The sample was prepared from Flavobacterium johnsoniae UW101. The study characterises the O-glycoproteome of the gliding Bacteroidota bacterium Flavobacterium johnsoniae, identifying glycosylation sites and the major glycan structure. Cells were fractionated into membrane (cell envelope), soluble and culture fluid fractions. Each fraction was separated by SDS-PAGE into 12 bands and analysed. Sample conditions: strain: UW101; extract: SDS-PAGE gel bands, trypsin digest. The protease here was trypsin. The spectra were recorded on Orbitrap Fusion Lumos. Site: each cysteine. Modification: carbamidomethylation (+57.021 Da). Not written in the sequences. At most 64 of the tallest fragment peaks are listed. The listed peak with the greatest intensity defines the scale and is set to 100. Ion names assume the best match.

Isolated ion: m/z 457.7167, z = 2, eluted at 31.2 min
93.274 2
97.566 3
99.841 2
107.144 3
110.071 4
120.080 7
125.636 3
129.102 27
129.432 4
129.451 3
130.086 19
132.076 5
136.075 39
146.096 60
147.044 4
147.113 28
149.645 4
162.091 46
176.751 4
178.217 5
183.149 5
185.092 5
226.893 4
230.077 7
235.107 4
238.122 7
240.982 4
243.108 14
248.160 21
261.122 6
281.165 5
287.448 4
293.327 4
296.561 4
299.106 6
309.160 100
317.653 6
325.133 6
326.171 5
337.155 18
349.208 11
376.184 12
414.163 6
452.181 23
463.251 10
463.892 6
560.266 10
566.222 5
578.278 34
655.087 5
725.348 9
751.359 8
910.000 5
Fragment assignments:
ion	m/z
a2	309.16
a1	162.09
Y immonium	136.08
y5	578.28
y1	147.11
y1-18	129.10
b3	452.18
y2	248.16
y1-17	130.09
b2	337.16
y3	349.21
y4	463.25
y5-18	560.27
y6	725.35
internal DN	230.08
F immonium	120.08
b4	566.22
Peptide: (+26)-YFDNTTK
How sure: 80%
Not ruled out: something else (prob. 20%)
Measured neutral mass: 913.419 Da